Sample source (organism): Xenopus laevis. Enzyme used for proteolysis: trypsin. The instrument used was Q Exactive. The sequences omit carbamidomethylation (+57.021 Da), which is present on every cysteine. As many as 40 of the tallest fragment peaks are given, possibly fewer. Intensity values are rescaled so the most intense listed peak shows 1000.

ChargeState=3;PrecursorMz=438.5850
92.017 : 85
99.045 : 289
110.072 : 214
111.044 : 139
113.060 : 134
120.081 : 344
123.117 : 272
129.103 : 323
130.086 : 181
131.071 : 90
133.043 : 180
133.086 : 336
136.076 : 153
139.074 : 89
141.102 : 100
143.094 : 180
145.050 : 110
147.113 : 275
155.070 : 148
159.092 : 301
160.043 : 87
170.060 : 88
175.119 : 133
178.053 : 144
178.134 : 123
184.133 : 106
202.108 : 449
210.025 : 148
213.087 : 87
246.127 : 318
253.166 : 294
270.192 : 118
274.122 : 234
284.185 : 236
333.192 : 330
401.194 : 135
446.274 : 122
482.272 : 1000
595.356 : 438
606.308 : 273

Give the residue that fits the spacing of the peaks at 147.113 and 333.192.
gap=186.079; residue=tryptophan (W); residue mass=186.079

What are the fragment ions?
129.103: y1-H2O+
130.086: y1-NH3+
133.043: Imm-C(cam)
147.113: y1+
159.092: Imm-W
175.119: b3-H2O++
253.166: b2-NH3+
270.192: b2+
333.192: y2+
446.274: y3+
482.272: b4+
595.356: b5+
606.308: y4+

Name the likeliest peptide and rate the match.
LRPDLLCLWK
Certainty: 0.99